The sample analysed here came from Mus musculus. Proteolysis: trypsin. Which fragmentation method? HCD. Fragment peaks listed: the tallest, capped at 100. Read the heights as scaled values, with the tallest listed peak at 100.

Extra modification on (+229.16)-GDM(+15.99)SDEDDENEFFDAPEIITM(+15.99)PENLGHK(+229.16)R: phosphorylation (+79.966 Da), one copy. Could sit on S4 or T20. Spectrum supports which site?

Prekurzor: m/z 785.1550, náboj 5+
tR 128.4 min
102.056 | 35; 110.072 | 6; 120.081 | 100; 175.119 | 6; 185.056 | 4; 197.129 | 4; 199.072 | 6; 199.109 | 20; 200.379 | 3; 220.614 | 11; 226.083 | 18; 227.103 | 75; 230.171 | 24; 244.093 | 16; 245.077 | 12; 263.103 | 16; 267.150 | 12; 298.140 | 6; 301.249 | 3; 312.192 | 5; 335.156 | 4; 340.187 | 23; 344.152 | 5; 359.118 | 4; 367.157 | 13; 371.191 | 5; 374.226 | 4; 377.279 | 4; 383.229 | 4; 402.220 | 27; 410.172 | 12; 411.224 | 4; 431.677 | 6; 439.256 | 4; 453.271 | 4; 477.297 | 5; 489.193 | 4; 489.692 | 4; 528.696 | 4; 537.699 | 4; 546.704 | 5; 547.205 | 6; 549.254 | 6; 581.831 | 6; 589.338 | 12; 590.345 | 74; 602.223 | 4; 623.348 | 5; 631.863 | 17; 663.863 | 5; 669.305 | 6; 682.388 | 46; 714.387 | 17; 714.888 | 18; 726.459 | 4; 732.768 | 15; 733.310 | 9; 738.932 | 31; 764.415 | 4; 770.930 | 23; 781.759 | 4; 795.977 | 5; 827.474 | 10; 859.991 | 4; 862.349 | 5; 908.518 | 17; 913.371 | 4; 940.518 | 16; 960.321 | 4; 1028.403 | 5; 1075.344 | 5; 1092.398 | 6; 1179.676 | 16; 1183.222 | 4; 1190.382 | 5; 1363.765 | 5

Agreement with y10^2 at 714.387, y11^2 at 770.930 and y14^2 at 940.518 is found for S4 but not for T20. Site: S4. Peptide: (+229.16)-GDM(+15.99)S(+79.97)DEDDENEFFDAPEIITM(+15.99)PENLGHK(+229.16)R.

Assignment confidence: 99%
Peaks accounted for: 102.056: immonium E; 110.072: immonium H; 120.081: immonium F; 175.119: y1; 230.171: tag ion; 298.140: internal APE; 340.187: internal PEI; 359.118: internal DEN; 374.226: a2; 402.220: b2; 410.172: internal FFD; 411.224: internal APEI; 453.271: internal PEII; 477.297: y6^2; 549.254: b3; 581.831: y8-17^2; 590.345: y8^2; 631.863: y9-64^2; 663.863: y9^2; 682.388: y10-64^2; 714.387: y10^2; 714.888: y10^2+i; 726.459: y4; 733.310: b5-98; 738.932: y11-64^2; 770.930: y11^2; 827.474: y12^2; 862.349: b6-98; 908.518: y14-64^2; 940.518: y14^2; 960.321: b6; 1075.344: b7; 1092.398: b8-98; 1179.676: y8; 1190.382: b8; 1363.765: y10-64